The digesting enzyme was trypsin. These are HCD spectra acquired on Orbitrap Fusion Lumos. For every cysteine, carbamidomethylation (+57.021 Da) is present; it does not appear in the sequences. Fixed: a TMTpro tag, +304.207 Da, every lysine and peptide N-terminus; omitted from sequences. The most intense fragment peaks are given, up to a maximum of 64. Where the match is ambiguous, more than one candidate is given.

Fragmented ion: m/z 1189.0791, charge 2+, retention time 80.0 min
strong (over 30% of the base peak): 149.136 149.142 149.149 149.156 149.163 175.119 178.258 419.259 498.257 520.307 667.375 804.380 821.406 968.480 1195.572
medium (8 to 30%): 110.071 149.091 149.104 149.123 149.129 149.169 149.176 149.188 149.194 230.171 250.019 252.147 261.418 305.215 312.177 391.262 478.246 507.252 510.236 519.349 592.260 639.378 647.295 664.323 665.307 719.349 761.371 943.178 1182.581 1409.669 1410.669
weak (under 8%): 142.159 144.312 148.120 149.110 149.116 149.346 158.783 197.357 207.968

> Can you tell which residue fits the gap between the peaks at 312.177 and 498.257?
Subtraction gives 186.080, which matches the residue mass of tryptophan (W) (186.079).

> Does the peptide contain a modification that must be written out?
No, none to report.

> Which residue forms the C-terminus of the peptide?
Arginine (R)

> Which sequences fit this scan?
NTFWDVDGSMVPPEWHR - 0.99

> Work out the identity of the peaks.
imm(H): 110.071
y1: 175.119
tag ion: 305.215
y2: 312.177
a1: 391.262
b1: 419.259
y3: 498.257
int. PPEW: 510.236
b2: 520.307
a3: 639.378
y11-NH3^2: 647.295
b3: 667.375
y6-NH3: 804.380
y6: 821.406
b5: 968.480
b7: 1182.581
y10: 1195.572
y12: 1409.669

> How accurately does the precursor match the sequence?
That is an error of +6.5 ppm, since the calculated m/z is 1189.0714.

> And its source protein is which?
NADH dehydrogenase [ubiquinone] 1 alpha subcomplex subunit 12 (Ndufa12, Q7TMF3), residues 72 to 88.

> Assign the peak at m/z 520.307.
That's b2 at m/z 520.307, in other words the first 2 residues (NT), charge 1+.